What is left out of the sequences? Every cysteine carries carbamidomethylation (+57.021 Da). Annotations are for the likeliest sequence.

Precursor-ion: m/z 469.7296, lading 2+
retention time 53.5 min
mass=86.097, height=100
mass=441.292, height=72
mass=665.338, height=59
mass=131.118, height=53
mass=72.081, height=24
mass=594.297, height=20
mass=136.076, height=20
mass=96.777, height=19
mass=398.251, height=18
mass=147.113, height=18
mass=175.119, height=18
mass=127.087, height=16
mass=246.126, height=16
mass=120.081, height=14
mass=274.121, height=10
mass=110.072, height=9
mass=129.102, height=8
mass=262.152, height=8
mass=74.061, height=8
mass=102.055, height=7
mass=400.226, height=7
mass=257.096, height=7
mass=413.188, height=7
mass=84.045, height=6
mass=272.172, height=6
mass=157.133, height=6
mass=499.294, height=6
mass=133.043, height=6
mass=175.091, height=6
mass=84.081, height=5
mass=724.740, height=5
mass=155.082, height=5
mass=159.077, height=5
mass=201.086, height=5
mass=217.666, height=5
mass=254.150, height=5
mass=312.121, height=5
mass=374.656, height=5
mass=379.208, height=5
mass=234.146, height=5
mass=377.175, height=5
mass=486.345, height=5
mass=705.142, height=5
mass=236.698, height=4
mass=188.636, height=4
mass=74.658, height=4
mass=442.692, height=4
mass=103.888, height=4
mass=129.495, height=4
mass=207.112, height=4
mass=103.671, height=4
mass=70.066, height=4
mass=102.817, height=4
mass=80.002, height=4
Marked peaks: imm. T 74.061 | imm. L/I 86.097 | imm. F 120.081 | imm. C(cam) 133.043 | y1 175.119 | a2 246.126 | b2 274.121 | y3 379.208 | y7++ 413.188 | y5 594.297 | y6 665.338
Best hit: LCANTGFR, probability 99%
Molecular formula: C39H63N13O12S; Calculated monoisotopic mass: 937.4440 Da; Error: +0.7 ppm; Explained intensity: 38%; Species: Escherichia coli; Order taken from the database: N4-T5, G6-F7

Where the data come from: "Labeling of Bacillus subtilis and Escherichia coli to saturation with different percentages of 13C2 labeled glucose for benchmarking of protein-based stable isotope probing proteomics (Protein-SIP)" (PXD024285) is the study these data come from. Organisms in this study: Escherichia coli and Bacillus subtilis subsp. subtilis 6051-HGW. Recorded for this sample: strain: K12; material: cells; medium: M9 minimal medium with glucose; treatment: glucose-2-13C labeling; dose: 0% 13C2 glucose (natural abundance). Digest: trypsin. Fragmentation by HCD; spectra measured on Q Exactive Plus.